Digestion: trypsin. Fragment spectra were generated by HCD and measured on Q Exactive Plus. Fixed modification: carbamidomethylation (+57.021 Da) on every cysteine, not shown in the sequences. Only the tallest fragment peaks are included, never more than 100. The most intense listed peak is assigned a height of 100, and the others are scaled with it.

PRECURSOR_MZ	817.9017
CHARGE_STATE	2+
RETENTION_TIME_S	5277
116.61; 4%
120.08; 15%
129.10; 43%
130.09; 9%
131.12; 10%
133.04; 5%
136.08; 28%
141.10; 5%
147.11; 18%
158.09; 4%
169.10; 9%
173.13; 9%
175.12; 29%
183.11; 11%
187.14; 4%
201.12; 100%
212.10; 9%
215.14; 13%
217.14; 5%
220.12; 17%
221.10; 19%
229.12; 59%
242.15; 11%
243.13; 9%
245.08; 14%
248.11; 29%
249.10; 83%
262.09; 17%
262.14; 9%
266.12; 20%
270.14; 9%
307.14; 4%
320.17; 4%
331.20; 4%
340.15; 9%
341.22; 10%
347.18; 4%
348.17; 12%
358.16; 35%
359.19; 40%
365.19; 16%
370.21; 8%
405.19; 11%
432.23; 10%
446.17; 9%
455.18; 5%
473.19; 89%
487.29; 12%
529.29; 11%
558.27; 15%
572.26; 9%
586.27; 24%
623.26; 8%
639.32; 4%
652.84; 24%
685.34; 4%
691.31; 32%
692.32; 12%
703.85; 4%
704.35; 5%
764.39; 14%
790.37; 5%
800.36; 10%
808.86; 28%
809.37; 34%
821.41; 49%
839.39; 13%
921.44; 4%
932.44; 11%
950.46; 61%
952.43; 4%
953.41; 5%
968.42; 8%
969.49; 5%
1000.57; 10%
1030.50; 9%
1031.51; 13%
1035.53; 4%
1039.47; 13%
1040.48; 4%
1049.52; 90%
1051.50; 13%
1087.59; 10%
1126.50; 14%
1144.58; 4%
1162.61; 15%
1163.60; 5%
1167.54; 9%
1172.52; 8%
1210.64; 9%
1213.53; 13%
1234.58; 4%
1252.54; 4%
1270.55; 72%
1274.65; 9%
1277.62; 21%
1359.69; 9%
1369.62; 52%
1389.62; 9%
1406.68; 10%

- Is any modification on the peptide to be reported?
  No, none to report.

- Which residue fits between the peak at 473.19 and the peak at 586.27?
  The residue mass of leucine or isoleucine (L/I) is 113.08, which matches the gap of 113.08.

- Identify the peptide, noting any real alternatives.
  DLEDIVEGGGYKPDK (confident)

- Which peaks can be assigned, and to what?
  {"201.12": "a2", "1049.52": "y10", "473.19": "b4", "950.46": "y9", "229.12": "b2", "821.41": "y8", "129.10": "y1-H2O", "359.19": "y3", "358.16": "b3", "136.08": "imm Y", "586.27": "b5", "1277.62": "y12", "147.11": "y1", "558.27": "a5", "1162.61": "y11", "245.08": "ED internal", "764.39": "y7", "215.14": "LE-CO internal", "1031.51": "y10-H2O", "487.29": "y4", "932.44": "y9-H2O", "1406.68": "y13", "262.14": "y2", "243.13": "LE internal", "130.09": "y1-NH3", "340.15": "b3-H2O", "455.18": "b4-H2O", "685.34": "b6", "639.32": "y12^2"}

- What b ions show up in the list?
  b2, b3, b4, b5 and b6.

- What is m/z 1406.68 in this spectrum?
  The signal at m/z 1406.68 is annotated y13: the last 13 residues (EDIVEGGGYKPDK), charge 1+.

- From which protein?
  CD99 antigen-like protein 2 (Cd99l2, Q8BIF0), residues 125 to 139.